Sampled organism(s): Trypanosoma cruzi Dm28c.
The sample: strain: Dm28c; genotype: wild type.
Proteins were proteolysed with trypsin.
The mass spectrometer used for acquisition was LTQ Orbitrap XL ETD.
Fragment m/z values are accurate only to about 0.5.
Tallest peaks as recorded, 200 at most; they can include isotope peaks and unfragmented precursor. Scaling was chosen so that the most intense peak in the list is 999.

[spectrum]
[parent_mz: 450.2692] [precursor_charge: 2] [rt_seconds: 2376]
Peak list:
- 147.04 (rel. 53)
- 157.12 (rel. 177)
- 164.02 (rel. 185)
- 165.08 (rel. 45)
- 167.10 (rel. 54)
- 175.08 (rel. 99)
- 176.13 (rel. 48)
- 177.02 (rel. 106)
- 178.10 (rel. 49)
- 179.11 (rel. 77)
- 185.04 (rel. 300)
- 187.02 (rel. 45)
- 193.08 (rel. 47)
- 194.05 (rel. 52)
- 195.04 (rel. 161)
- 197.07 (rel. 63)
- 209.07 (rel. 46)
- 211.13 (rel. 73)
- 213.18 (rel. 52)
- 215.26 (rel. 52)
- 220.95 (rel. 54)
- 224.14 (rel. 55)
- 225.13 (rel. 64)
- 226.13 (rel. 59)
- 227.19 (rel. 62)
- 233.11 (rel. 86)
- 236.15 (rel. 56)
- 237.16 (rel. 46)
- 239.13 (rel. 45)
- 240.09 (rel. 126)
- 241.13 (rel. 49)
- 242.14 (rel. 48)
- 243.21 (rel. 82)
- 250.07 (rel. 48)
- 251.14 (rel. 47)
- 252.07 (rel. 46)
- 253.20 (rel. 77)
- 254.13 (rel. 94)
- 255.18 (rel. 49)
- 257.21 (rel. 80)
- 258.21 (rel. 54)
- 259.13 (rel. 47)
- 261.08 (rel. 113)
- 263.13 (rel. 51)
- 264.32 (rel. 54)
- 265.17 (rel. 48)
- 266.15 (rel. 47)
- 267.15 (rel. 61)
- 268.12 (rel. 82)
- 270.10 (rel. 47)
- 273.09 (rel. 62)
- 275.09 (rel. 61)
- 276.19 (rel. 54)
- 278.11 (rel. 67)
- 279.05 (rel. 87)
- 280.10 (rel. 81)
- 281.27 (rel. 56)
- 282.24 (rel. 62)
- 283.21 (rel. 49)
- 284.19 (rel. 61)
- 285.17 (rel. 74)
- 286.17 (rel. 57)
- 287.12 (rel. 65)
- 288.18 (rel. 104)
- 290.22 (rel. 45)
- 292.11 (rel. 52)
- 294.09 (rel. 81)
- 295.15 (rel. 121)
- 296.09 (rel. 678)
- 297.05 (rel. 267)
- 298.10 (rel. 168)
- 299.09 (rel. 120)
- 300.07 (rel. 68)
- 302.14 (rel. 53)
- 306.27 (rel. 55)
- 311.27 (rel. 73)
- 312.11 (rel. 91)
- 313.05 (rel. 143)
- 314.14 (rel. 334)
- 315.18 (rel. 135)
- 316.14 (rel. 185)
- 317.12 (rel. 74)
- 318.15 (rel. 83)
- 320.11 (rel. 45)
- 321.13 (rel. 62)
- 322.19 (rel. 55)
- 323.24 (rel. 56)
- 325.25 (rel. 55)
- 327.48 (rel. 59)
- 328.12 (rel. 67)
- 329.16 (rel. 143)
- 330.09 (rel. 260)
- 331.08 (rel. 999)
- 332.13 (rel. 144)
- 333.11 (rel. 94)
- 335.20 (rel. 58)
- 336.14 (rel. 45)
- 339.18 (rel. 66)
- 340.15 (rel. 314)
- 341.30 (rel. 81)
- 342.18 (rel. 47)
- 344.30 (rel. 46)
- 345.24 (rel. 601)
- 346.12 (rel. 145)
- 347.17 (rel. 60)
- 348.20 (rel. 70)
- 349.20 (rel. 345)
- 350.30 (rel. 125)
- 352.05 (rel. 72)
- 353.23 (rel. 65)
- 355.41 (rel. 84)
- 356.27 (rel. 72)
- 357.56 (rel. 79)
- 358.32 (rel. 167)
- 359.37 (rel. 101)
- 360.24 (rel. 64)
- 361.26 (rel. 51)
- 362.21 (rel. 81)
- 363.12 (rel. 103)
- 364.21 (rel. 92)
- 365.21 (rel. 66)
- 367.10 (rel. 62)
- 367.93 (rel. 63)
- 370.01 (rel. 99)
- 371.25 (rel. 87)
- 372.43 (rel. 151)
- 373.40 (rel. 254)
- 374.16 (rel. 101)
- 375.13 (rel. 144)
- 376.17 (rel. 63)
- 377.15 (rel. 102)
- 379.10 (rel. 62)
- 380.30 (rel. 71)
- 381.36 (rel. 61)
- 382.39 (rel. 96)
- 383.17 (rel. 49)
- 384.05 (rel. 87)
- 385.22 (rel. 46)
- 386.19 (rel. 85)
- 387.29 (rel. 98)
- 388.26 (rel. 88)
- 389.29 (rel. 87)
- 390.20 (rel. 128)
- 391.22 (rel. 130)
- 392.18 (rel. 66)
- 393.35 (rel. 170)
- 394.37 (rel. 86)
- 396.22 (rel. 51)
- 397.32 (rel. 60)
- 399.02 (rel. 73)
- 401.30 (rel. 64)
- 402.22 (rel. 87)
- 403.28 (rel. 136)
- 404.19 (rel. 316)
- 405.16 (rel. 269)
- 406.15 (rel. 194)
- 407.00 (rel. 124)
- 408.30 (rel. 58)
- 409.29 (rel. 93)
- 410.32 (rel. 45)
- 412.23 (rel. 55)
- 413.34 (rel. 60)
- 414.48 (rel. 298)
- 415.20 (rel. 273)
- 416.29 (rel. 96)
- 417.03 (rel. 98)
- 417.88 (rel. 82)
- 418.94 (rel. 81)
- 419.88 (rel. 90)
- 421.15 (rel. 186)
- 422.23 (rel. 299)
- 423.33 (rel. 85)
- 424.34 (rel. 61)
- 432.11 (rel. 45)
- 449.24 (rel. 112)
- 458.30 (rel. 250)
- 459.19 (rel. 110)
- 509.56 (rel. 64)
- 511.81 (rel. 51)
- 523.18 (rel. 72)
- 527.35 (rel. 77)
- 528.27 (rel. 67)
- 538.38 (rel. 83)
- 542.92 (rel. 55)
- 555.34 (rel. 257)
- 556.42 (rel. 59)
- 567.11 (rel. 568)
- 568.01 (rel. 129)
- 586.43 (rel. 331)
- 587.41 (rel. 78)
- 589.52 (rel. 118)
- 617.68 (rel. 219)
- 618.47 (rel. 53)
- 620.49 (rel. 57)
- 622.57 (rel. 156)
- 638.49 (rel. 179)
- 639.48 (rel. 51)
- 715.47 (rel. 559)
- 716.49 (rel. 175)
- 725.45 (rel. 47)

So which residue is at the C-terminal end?
The residue is arginine (R).

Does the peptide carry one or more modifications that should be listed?
Negative.

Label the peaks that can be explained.
175.08 [y1]; 288.18 [y2]; 345.24 [y3]; 458.30 [y4]; 586.43 [y5]; 715.47 [y6]; 185.04 [b2]; 314.14 [b3]; 555.34 [b5]; 725.45 [b7]; 167.10 [b2-H2O]; 296.09 [b3-H2O]; 157.12 [a2 or y1-H2O]; 556.42 [b5 isotope]; 587.41 [y5 isotope]; 716.49 [y6 isotope]

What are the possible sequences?
ALEQLGLR
Chance of being right: 99%

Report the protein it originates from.
Retrotransposon hot spot (RHS) protein (TCDM_11281, V5AKF9), residues 726 to 733 (other genes whose proteins hold it: 12).

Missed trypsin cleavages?
No missed cleavages.

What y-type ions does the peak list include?
y1, y2, y3, y4, y5 and y6.

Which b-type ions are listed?
b2, b3, b5 and b7.